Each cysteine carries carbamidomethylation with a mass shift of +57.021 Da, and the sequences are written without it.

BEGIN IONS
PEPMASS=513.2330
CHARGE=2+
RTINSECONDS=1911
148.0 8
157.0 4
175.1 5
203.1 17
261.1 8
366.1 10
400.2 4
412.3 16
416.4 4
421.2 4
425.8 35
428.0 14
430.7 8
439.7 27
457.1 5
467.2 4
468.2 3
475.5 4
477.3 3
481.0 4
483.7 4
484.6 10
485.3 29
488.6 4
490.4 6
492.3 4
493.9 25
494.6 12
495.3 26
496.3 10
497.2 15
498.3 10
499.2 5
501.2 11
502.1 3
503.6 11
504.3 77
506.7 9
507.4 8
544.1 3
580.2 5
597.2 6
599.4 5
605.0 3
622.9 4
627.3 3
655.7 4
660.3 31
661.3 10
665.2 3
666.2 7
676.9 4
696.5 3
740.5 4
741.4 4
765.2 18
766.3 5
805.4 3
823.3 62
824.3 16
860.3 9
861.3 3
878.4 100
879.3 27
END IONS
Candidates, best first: {"SDYYHVLE": "confident"}
Molecular formula: C47H64N10O16
Share of listed intensity explained: 60%
Cleavages seen: 6 of 7
Residues whose order the peaks leave open: S1-D2
Assignments:
148.0: y1
261.1: y2
497.2: y4
660.3: y5
823.3: y6
412.3: y6^2
203.1: b2
366.1: b3
666.2: b5
765.2: b6
878.4: b7
439.7: b7^2
805.4: y6-H2O
860.3: b7-H2O
175.1: a2
501.2: a4
504.3: precursor-H2O^2
661.3: y5 13C
766.3: b6 13C
824.3: y6 13C
861.3: b7-H2O 13C
879.3: b7 13C

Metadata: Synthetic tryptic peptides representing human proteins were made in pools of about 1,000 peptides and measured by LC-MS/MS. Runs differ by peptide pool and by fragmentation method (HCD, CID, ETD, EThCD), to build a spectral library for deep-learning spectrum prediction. Conditions of this sample: run type: standard; material: synthetic tryptic peptide pool. Spectra were acquired by CID fragmentation; the instrument was Orbitrap Fusion ETD. Fragment tolerance: 0.5 m/z. The peptides are synthetic standards.